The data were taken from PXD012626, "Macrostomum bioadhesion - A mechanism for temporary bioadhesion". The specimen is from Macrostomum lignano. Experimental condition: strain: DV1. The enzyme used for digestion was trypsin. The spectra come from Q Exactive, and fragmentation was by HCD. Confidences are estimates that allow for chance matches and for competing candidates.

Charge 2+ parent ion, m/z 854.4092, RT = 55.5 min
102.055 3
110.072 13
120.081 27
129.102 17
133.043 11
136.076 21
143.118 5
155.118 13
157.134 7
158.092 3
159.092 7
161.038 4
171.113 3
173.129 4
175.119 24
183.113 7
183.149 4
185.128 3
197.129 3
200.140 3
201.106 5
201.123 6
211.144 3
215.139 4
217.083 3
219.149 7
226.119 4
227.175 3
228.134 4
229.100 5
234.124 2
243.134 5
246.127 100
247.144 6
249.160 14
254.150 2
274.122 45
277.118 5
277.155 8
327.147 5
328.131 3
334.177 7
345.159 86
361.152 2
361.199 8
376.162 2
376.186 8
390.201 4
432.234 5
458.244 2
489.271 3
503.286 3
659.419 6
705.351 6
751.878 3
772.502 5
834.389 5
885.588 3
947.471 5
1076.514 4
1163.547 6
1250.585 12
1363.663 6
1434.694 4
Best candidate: C[Carbamidomethyl]LALSSELEC[Carbamidomethyl]LAWR (prob. 99%)
Formula: C73H118N20O23S2 | Bonds covered: 11 of 13 | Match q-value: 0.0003
Fragment matches:
| m/z | ion |
|---|---|
| 102.055 | immonium E |
| 133.043 | a1 |
| 157.134 | internal LA-CO |
| 158.092 | y1-NH3 |
| 159.092 | immonium W |
| 173.129 | internal LS-CO |
| 175.119 | y1 |
| 183.113 | internal LS-H2O |
| 185.128 | internal LA |
| 201.123 | internal LS |
| 215.139 | internal EL-CO |
| 217.083 | internal SE |
| 243.134 | internal EL |
| 246.127 | a2 |
| 274.122 | b2 |
| 327.147 | b3-H2O |
| 345.159 | b3 |
| 361.199 | y2 |
| 432.234 | y3 |
| 458.244 | b4 |
| 705.351 | y5 |
| 834.389 | y6 |
| 947.471 | y7 |
| 1076.514 | y8 |
| 1163.547 | y9 |
| 1250.585 | y10 |
| 1363.663 | y11 |
| 1434.694 | y12 |